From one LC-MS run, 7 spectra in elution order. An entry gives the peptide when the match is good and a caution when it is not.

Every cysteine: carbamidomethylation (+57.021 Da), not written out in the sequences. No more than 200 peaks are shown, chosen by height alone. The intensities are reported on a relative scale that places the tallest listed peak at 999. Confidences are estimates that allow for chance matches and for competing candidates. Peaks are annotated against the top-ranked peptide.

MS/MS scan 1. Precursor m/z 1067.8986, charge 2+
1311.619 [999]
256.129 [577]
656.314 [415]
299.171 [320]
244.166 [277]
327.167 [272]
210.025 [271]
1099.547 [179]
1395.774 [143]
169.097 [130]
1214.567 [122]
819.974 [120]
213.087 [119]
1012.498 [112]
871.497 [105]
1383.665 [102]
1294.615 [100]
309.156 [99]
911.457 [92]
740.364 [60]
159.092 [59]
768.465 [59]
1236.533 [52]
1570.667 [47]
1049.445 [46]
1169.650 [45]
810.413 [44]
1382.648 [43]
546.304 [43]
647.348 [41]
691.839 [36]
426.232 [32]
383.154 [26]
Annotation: nothing assigned
Top hit: unknown

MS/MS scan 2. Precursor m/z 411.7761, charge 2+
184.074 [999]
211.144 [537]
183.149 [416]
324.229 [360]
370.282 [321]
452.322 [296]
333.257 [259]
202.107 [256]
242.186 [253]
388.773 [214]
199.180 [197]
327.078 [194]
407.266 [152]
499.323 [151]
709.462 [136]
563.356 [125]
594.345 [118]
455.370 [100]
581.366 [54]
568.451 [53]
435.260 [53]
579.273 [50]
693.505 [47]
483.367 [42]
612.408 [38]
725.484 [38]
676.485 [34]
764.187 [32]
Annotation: 183.149 (a2) | 211.144 (b2) | 324.229 (b3) | 499.323 (y5) | 563.356 (int(PLPALA)) | 612.408 (y6) | 709.462 (y7)
Top hit: LPLPALAK, probability 0.50; none of these, probability 0.50

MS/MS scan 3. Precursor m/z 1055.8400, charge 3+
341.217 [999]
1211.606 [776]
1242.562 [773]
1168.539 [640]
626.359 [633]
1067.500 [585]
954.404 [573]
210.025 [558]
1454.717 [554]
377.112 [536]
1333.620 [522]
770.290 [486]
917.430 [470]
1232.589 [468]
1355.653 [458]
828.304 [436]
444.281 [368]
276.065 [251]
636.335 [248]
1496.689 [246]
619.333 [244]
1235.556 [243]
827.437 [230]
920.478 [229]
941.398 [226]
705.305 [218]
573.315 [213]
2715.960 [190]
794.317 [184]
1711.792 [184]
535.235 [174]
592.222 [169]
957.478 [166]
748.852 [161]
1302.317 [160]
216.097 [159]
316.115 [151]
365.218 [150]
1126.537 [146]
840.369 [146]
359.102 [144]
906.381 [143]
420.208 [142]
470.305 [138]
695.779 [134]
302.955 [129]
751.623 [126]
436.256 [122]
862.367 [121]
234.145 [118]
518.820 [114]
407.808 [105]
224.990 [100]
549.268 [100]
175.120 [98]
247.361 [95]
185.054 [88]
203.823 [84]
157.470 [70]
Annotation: 341.217 (int(QLV)) | 365.218 (y3) | 436.256 (y4) | 573.315 (y5) | 626.359 (b5) | 748.852 (y13(2+)) | 827.437 (b7) | 917.430 (y8) | 1232.589 (y11) | 1242.562 (b11) | 1333.620 (y12) | 1355.653 (b12) | 1454.717 (b13) | 1496.689 (y13) | 1711.792 (y15)
Top hit: ERQLVSNENGDLVSQYTDSLESQHAFAK, probability 0.90
Molecular formula: C134H209N39O50
Monoisotopic mass: 3164.5010 Da
Mass error: -0.9 ppm
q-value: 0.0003
Source protein: Fibrinogen beta chain (LOC106578170, A0A1S3NAJ7)
Protein positions: 153-180

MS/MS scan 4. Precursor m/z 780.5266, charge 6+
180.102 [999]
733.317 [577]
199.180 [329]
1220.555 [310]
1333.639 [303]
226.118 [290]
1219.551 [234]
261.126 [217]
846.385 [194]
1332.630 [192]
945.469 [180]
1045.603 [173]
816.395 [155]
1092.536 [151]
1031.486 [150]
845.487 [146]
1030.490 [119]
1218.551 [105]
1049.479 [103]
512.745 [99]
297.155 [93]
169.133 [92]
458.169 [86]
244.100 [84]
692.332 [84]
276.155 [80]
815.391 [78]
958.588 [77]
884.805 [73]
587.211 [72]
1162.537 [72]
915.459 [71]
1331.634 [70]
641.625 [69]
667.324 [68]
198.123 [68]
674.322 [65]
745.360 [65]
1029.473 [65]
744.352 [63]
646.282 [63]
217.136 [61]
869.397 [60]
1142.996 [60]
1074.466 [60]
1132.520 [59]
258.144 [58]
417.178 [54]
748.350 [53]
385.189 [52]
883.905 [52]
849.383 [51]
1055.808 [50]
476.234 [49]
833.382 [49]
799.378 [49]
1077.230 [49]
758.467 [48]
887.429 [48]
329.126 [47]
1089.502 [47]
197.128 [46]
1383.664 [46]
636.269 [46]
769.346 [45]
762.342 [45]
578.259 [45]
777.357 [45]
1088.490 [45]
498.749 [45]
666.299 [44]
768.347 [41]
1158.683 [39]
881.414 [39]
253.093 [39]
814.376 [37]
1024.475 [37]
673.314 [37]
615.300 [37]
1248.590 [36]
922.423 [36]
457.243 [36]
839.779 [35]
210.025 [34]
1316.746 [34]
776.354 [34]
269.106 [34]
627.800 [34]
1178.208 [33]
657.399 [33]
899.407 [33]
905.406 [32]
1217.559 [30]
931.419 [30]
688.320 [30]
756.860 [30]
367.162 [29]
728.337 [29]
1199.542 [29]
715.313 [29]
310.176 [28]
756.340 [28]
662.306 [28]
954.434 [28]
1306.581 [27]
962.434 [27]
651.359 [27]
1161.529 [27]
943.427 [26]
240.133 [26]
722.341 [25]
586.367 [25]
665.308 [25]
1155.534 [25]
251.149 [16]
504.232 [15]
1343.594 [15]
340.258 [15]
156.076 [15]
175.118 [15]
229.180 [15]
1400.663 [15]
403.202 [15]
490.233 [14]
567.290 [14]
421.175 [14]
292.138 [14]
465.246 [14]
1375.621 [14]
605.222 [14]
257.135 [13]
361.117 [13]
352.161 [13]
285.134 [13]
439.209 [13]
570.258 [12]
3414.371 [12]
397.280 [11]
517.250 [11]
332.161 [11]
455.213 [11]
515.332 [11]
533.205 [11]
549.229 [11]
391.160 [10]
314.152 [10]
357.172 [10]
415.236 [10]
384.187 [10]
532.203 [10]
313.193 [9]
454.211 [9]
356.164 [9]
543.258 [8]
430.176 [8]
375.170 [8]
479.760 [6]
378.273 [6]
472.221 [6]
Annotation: 197.128 (b2-CH4SO) | 258.144 (y2-H2O) | 261.126 (b2) | 276.155 (y2) | 292.138 (int(PGH)) | 297.155 (int(PQA)) | 329.126 (int(PCA)) | 352.161 (int(VHD)) | 361.117 (int(CAE)) | 367.162 (y6(2+)) | 384.187 (int(PQAS)) | 391.160 (int(FDQ)) | 439.209 (int(PGHF)) | 458.169 (int(PCAE)) | 465.246 (int(HDVL)) | 476.234 (y4) | 533.205 (int(CKDE)) | 587.211 (int(PCAEE)) | 615.300 (y10(2+)) | 636.269 (y5) | 646.282 (int(PQASFD)) | 651.359 (int(PGHFVL)) | 692.332 (y12(2+)) | 715.313 (y6-H2O) | 728.337 (b19(3+)) | 733.317 (y6) | 748.350 (y13-NH3(2+)) | 756.860 (y13(2+)) | 814.376 (y14(2+)) | 945.469 (y8) | 1088.490 (y28(3+)) | 1092.536 (y9) | 1132.520 (b20-H2O(2+)) | 1383.664 (y12)
Top hit: IM[Oxidation]PQASFDQLHMVSETVHDVLHACCKDEPGHFVLPCAEEK, probability 0.90
Molecular formula: C201H309N55O64S5
Monoisotopic mass: 4677.1219 Da
Mass error: -1.3 ppm
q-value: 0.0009
Source protein: Albumin 2 (alb2, Q03156)
Protein positions: 436-475

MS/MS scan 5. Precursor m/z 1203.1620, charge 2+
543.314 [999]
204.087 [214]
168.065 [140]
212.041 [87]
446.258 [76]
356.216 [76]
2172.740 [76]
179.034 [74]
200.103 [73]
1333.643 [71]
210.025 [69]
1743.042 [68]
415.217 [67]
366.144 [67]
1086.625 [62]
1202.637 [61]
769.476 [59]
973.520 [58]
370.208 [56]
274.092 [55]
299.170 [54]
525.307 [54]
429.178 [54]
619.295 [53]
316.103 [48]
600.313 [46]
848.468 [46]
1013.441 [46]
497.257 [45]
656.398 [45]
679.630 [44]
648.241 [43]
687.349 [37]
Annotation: 200.103 (b2) | 299.170 (b3) | 370.208 (b4) | 446.258 (y4) | 525.307 (y5-H2O) | 543.314 (y5) | 600.313 (b6-CH4SO) | 656.398 (y6) | 769.476 (y7)
Top hit: AQVAM[Oxidation]FPLSGASSLFILLPPTTK, probability 0.90
Molecular formula: C112H181N25O31S
Monoisotopic mass: 2404.3076 Da
Mass error: +0.8 ppm
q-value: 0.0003
Source protein: Plasma protease C1 inhibitor isoform X1 (LOC106609962, A0ABM3F5N5)
Protein positions: 455-477

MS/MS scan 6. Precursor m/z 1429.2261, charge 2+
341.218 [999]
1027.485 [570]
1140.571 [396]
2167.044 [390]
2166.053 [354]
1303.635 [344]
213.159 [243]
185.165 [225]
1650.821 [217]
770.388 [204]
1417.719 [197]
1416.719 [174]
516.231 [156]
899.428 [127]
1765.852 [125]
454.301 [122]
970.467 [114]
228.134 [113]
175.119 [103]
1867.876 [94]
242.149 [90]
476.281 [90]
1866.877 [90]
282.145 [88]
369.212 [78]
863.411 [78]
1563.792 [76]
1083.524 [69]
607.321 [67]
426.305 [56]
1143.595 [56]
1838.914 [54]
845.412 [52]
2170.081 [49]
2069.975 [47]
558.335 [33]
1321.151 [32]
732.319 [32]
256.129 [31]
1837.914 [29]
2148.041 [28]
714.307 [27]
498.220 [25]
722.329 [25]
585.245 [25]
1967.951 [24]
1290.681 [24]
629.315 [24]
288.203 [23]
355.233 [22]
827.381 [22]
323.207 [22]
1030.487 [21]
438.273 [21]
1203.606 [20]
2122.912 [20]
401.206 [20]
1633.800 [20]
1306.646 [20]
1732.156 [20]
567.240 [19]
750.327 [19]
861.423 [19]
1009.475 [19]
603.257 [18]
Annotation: nothing assigned
Top hit: not identified

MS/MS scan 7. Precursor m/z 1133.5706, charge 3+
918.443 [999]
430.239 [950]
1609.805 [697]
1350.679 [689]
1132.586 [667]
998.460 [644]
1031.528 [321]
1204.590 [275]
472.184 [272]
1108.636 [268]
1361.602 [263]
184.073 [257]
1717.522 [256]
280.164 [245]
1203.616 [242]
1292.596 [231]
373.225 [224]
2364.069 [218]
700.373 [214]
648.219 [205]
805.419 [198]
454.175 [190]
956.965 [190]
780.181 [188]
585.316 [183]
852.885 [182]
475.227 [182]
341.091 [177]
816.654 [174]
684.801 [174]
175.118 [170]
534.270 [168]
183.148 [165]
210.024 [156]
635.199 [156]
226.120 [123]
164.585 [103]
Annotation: 175.118 (y1) | 373.225 (y3) | 430.239 (y4) | 700.373 (y7) | 918.443 (y9) | 998.460 (b9) | 1031.528 (y10) | 1203.616 (y12) | 1292.596 (b11) | 1350.679 (y13) | 1361.602 (b12-H2O) | 1609.805 (y16)
Top hit: IAGYHDNNIFFSPLSISTAFATLSMAAQGPTR, probability 0.90
Molecular formula: C153H232N40O46S
Monoisotopic mass: 3397.6765 Da
Mass error: +4.0 ppm
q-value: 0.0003
Source protein: Protein Z-dependent protease inhibitor isoform X1 (LOC106596263, A0A1S3QUH2)
Protein positions: 48-79

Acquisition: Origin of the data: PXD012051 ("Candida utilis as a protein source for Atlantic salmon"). The material is from Salmo salar. Atlantic salmon were fed a fishmeal control diet or diets with soybean meal and/or Candida utilis yeast to study distal intestine responses and plasma proteome changes. Plasma from four fish per diet (fishmeal, soybean meal, soybean meal plus 200 g/kg C. utilis, fishmeal plus 200 g/kg C. utilis) was sampled after 30 days of feeding and analysed by label-free proteomics. Sample details: material: blood plasma. The proteins were cleaved with trypsin. Acquired on Q Exactive.